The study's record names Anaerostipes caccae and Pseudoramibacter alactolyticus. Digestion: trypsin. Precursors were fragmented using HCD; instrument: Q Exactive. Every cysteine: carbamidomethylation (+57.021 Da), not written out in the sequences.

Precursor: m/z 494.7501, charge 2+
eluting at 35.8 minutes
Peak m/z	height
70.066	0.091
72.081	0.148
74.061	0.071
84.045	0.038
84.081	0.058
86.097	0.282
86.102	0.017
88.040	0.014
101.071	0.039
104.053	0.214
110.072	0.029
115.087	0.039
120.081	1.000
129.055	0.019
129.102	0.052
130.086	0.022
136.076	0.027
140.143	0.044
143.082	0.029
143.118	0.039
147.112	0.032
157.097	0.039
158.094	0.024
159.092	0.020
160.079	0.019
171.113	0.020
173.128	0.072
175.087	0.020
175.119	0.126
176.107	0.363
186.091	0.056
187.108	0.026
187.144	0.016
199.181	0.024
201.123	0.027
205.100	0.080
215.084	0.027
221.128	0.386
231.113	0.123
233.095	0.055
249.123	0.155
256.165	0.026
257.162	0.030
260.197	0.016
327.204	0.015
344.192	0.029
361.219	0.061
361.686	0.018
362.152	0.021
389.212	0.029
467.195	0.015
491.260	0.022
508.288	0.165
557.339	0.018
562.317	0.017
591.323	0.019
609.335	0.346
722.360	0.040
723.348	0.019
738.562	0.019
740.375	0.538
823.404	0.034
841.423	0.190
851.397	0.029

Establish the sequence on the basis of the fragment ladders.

Since the precursor at m/z 494.7501 has charge 2+, its neutral mass is 987.486 Da.

y ladder, read from the C-terminal end, beginning with water plus a proton (19.018):
y1 175.119: +156.101 = R
y3 361.219: +186.100 = maybe S + V; order not shown
y4 508.288: +147.069 = F
y5 609.335: +101.047 = T
y6 740.375: +131.040 = M
y7 841.423: +101.048 = T
Last y -> MH+ (whole peptide): 147.07 = F

These singly charged ions give only part of the sequence: FTMTF<186.100>R.

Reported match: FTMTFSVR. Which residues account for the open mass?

SV weighs 186.100, for the gap of 186.100.
The whole peptide comes to 987.485 Da, against 987.486 measured.

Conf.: firm
Peak annotations:
- y1, 175.119
- y3, 361.219
- y4, 508.288
- y5, 609.335
- y6, 740.375
- y7, 841.423
- b2, 249.123
- y1-NH3, 158.094
- y2-NH3, 257.162
- y3-NH3, 344.192
- y4-NH3, 491.260
- y5-H2O, 591.323
- y6-H2O, 722.360
- y6-NH3, 723.348
- y6-H2O^2, 361.686
- b2-H2O, 231.113
- b3-H2O, 362.152
- a2, 221.128
- internal-SV, 187.108
- internal-TM-CO, 205.100
- internal-TM-H2O, 215.084
- internal-TM, 233.095
- internal-MTFS, 467.195
- imm. V, 72.081
- imm. T, 74.061
- imm. M, 104.053
- imm. F, 120.081